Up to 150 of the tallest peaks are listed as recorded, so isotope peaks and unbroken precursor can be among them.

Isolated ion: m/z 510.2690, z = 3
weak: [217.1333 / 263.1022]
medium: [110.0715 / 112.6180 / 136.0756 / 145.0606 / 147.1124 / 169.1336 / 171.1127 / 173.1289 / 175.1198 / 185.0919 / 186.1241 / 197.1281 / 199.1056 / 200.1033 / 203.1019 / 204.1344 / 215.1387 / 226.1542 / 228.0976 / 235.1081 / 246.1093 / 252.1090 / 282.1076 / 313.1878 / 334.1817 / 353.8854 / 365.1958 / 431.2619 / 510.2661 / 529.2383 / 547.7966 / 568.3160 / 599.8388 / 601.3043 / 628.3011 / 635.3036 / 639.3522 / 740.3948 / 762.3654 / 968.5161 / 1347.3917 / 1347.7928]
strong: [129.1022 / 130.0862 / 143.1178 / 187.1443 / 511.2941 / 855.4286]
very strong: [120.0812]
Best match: SGTLTTLDTAH[Carbamidomethyl]NLK - low
Neutral mass: 1527.785 Da
Labelled peaks: y1 = 147.1124, y4 = 568.3160, y5 = 639.3522, y6 = 740.3948, y7 = 855.4286, y8 = 968.5161, b2 = 145.0606, b3 = 246.1093, b12²⁺ = 635.3036, y1-H2O = 129.1022, y1-NH3 = 130.0862, b3-H2O = 228.0976, precursor³⁺ = 510.2661, H immonium = 110.0715

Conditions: Taxon: Verticillium dahliae JR2. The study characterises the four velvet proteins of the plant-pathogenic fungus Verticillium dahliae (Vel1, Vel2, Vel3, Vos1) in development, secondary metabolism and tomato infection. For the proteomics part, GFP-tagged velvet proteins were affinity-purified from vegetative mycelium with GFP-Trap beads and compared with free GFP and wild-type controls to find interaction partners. Sample conditions: strain: JR2; material: mycelium; medium: potato dextrose medium; time: 72 h growth; extract: GFP-Trap affinity pull-down. Proteins were subjected to digestion with trypsin. Data acquired on Q Exactive HF. These are deconvoluted peaks, so an ion of higher charge, the precursor included, can appear at its 1+ m/z.